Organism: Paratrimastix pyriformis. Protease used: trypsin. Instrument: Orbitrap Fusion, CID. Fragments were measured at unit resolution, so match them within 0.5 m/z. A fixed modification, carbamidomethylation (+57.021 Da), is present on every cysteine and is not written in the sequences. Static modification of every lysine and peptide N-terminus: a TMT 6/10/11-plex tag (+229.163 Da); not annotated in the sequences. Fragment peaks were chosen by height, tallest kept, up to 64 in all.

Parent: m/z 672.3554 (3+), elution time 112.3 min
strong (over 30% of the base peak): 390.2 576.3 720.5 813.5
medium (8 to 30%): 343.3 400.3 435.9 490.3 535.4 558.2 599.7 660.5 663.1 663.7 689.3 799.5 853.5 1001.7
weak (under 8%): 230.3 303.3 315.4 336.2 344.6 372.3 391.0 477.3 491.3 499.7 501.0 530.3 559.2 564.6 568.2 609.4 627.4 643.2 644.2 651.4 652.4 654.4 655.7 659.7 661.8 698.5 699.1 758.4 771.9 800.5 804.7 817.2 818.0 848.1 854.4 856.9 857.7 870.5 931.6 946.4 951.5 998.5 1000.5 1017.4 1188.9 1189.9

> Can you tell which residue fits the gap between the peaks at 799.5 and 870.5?
The residue matching the gap of 71.0 is alanine (A), residue mass 71.0.

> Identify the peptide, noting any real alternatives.
AAEGLQAQAEQLWSQR
Match confidence: confident

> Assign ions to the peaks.
y2 303.3; y3 390.2; y4 576.3; y5 689.3; y7 946.4; y8 1017.4; b2 372.3; b6 799.5; b7 870.5; b7 2+ 435.9; b8 998.5; b9 2+ 535.4; b12 2+ 720.5; b13 2+ 813.5; b14 2+ 856.9; y8-NH3 1000.5; b7-NH3 853.5; a4 530.3; b6 2+ or y6-H2O 2+ 400.3; b4 or y4-H2O 558.2; b10 2+ or y10-H2O 2+ 599.7; b11 2+ or y11-H2O 2+ 663.7; b7-NH3 M+1 854.4

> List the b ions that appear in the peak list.
b2, b6, b7, b8, b9, b12, b13 and b14.

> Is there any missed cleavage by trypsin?
The peptide contains none.